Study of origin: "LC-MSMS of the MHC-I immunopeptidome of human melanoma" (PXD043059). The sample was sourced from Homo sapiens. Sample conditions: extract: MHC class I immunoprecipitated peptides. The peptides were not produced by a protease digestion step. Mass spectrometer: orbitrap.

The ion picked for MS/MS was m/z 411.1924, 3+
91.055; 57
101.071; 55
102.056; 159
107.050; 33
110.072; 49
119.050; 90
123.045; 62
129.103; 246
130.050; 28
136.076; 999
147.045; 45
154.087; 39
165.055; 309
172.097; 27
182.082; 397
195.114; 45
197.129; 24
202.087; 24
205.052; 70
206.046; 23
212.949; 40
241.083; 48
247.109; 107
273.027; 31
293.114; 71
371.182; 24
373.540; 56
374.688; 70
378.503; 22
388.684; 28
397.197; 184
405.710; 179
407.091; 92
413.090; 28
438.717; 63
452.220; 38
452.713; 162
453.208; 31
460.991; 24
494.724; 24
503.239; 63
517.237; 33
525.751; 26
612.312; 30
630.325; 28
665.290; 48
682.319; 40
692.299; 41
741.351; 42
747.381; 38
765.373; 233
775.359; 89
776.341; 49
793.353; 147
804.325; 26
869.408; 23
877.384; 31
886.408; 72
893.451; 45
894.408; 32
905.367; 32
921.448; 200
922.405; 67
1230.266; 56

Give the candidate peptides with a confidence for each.
KTDREYQEY, probability 0.99

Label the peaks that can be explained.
[(136.08, "imm. Y"), (182.08, "y1"), (921.45, "b7"), (397.20, "b6²⁺"), (452.71, "b7-NH3²⁺"), (102.06, "imm. E"), (293.11, "y2-H2O"), (101.07, "imm. Q"), (893.45, "a7"), (452.22, "b7-H2O²⁺"), (517.24, "b8-NH3²⁺"), (612.31, "b5-H2O"), (388.68, "b6-NH3²⁺"), (630.33, "b5"), (525.75, "b8²⁺")]

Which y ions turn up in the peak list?
y1.

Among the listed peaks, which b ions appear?
b5, b6, b7 and b8.

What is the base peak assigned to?
Peak at m/z 136.076, assigned imm. Y: the immonium ion of tyrosine.

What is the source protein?
Translocation protein SEC63 homolog (SEC63, Q9UGP8), residues 95 to 103.